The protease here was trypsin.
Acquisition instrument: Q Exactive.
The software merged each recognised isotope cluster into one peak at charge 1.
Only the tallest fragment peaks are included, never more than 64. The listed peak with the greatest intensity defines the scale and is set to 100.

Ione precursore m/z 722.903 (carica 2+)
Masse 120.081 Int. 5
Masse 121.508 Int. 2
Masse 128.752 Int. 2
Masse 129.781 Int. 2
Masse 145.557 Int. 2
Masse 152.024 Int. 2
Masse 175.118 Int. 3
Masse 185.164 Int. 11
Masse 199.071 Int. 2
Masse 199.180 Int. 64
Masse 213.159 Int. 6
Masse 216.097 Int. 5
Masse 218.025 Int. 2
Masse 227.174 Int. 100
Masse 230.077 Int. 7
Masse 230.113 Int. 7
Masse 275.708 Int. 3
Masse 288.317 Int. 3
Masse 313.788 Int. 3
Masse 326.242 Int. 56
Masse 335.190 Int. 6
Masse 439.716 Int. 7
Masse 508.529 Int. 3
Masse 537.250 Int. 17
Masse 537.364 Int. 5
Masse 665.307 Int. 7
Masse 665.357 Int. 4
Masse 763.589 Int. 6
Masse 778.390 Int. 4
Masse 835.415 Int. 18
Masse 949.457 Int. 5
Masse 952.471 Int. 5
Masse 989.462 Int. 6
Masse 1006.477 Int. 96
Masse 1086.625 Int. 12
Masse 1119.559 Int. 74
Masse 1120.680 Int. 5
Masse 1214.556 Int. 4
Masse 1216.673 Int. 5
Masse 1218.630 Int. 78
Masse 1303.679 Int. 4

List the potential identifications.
{"IIVLGNGLQSDTSK": 0.99}

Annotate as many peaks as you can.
[(335.19, "y3"), (537.25, "y5"), (665.31, "y6"), (778.39, "y7"), (835.42, "y8"), (949.46, "y9"), (1006.48, "y10"), (1119.56, "y11"), (1218.63, "y12"), (227.17, "b2"), (326.24, "b3"), (199.18, "a2"), (185.16, "int IV-28"), (213.16, "int IV"), (216.10, "int QS")]

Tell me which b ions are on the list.
b2 and b3.

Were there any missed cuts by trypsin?
Missed sites: 0.

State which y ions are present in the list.
y3, y5, y6, y7, y8, y9, y10, y11 and y12.

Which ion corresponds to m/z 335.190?
The ion observed at m/z 335.190 is y3. It represents the last 3 residues (TSK), charge 1+.